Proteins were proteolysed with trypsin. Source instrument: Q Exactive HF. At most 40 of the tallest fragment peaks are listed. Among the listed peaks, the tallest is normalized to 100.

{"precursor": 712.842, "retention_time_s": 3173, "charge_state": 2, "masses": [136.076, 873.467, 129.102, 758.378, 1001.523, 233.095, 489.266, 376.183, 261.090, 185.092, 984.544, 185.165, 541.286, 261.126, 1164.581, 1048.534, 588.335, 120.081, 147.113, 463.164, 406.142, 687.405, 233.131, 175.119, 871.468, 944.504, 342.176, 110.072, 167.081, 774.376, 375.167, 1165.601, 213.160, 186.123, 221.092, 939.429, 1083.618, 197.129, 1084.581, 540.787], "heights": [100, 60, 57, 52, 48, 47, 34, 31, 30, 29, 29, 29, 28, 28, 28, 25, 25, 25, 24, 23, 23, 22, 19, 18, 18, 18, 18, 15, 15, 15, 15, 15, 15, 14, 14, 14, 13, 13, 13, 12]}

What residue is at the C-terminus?
Lysine [K].

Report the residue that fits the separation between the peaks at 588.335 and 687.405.
Delta = 99.070; match: valine (V) (residue mass 99.068).

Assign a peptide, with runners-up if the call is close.
EMYGAGEVVLNDK (firm, 99%)

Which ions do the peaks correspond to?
[(129.10, "y1-H2O+"), (136.08, "Imm-Y"), (147.11, "y1+"), (185.17, "int(VL-CO)"), (213.16, "int(VL)"), (221.09, "int(YG)"), (233.10, "a2+"), (261.09, "b2+"), (376.18, "y3+"), (406.14, "b3-H2O+"), (463.16, "b4-H2O+"), (489.27, "y4+"), (588.34, "y5+"), (687.41, "y6+"), (873.47, "y8+"), (944.50, "y9+"), (1001.52, "y10+"), (1164.58, "y11+")]

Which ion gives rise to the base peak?
The signal at m/z 136.076 corresponds to Imm-Y, namely the immonium ion of tyrosine.